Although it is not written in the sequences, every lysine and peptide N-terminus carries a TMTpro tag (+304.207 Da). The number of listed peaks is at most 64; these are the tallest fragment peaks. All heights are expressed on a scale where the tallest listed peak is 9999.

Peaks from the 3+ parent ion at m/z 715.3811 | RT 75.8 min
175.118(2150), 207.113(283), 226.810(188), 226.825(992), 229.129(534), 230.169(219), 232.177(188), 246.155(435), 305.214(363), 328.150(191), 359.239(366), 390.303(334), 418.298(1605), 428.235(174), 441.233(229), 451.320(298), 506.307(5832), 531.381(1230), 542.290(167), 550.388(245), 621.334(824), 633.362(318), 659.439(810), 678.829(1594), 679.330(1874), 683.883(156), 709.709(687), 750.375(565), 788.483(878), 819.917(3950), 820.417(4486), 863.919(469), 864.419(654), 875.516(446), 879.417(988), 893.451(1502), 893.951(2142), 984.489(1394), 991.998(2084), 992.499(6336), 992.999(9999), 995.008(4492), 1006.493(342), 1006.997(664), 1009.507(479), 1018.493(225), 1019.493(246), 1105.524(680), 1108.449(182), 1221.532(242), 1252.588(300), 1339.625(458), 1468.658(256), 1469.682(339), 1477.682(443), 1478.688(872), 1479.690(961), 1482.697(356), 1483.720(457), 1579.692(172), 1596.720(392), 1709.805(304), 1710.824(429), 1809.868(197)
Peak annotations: y1 175.118; y2 246.155; y3 359.239; y4 506.307; y5 621.334; y6 750.375; y7 879.417; y11^2+ 678.829; y14^2+ 863.919; b1 418.298; b2 531.381; b3 659.439; b4 788.483; b5 875.516; b8^2+ 633.362; b11^2+ 819.917; b12^2+ 893.451; y2-17 229.129; y8-17 1018.493; y9-17 1105.524; y10-17 1252.588; y11-17 1339.625; y12-17 1468.658; y13-17 1596.720; y14-17 1709.805; a1 390.303; precursor-17^3+ 709.709; intact tag 305.214; y11^2+ iso1 679.330; b11^2+ iso1 820.417; y14^2+ iso1 864.419; b12^2+ iso1 893.951; y8-17 iso1 1019.493
Suggested sequence: LIQESFSREEDFIAR
Estimated confidence: moderate, 65%
Also possible: LLQESFSREEDFIAR - very low, 35%
Observed mass: 2143.121 Da

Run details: Organism(s): Bdellovibrio bacteriovorus HD100. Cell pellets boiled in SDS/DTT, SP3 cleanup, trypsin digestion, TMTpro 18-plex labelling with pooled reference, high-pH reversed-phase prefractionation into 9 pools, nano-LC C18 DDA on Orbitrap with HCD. The sample: strain: HD100 and K-12 MG1655; material: cell pellet; genotype: wild type; medium: Ca/HEPES buffer. The sample was digested using trypsin. Instrument of acquisition: Orbitrap Fusion Lumos.